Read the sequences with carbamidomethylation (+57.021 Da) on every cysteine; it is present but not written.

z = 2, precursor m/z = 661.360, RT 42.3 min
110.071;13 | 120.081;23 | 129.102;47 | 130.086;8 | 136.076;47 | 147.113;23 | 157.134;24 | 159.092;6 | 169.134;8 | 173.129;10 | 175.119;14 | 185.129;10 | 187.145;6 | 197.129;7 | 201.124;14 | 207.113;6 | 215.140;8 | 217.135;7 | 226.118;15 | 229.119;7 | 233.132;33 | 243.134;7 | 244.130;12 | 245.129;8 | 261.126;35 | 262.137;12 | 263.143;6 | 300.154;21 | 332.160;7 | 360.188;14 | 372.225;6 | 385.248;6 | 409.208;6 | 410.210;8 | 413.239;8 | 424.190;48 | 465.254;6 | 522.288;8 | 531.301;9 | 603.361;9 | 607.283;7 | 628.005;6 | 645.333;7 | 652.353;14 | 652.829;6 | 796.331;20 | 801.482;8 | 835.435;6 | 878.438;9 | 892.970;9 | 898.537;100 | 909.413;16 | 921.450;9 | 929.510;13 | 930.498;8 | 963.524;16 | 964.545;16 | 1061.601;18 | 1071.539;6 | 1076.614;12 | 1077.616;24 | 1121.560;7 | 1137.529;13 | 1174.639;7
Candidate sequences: {"M(ox)LYPGSVGLLQK": "90%"}
Modifications: oxidation on M1
Molecular formula: C60H100N14O17S
Intensity explained: 46%
Bond coverage: 4 of 11
Precursor neutral mass: 1320.705 Da
Marked peaks:
898.54  y9
424.19  b3
136.08  immonium Y
129.10  y1-18
261.13  b2
233.13  a2
147.11  y1
1061.60  y10
226.12  internal GSV-18
652.35  precursor-18^2
244.13  internal GSV
531.30  y10^2
130.09  y1-17
801.48  y8
197.13  b2-64

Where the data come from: The sample was prepared from Scophthalmus maximus. Recorded for this sample: material: liver lipid droplets; time: 48 hours post-injection; treatment: PBS injection (control). Enzymatic digestion was performed using trypsin. Precursors were fragmented using HCD; instrument: Q Exactive HF.